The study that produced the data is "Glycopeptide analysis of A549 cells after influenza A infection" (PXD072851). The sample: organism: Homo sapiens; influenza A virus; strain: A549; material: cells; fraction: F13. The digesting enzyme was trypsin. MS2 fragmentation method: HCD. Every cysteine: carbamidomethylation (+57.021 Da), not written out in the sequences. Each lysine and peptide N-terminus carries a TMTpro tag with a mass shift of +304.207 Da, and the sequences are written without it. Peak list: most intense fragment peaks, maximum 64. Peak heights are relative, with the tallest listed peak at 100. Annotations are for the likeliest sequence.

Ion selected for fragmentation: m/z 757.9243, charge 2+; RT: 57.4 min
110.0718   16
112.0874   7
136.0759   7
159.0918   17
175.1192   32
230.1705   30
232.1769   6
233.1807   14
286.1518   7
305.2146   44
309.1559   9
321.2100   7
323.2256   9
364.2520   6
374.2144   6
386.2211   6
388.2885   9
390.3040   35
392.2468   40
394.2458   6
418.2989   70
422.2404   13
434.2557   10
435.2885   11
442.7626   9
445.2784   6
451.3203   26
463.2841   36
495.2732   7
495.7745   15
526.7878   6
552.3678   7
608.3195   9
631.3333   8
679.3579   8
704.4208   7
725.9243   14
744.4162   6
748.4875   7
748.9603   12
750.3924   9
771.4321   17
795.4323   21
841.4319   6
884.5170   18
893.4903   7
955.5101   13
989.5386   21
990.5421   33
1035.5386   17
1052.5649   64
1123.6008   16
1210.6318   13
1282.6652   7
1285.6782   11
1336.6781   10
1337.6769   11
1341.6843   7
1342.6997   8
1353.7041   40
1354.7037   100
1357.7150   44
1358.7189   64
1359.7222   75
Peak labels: 175.1192 is y1 +R | 374.2144 is y3 +AQ | 631.3333 is y5 +WA | 744.4162 is y6 +L | 955.5101 is y8 +PN | 1052.5649 is y9 +P | 526.7878 is y9^2 | 1123.6008 is y10 +A | 392.2468 is b1 +S | 463.2841 is b2 +A | 771.4321 is b5 +PPN | 884.5170 is b6 +L | 286.1518 is y2-NH3 | 841.4319 is y7-NH3 | 1035.5386 is y9-NH3 | 445.2784 is b2-H2O | 364.2520 is a1 | 435.2885 is a2 | 309.1559 is PPN internal | 422.2404 is PPNL internal | 608.3195 is PPNLW internal | 679.3579 is PPNLWA internal | 112.0874 is immonium R-NH3 | 159.0918 is immonium W | 305.2146 is whole tag
Leading candidate: SAPPNLWAAQR
Estimated probability: 99%
Elemental formula: C62[13C]7H108N18[15N]2O18
Mass error: +1.0 ppm
Bonds covered: 7 of 10
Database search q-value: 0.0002
Protein: Bcl2-associated agonist of cell death (BAD, Q92934)
Location: 99-109
Species: Homo sapiens
Measured neutral mass: 1513.834 Da
Residues the ladder does not order: P4-N5, W7-A8, A9-Q10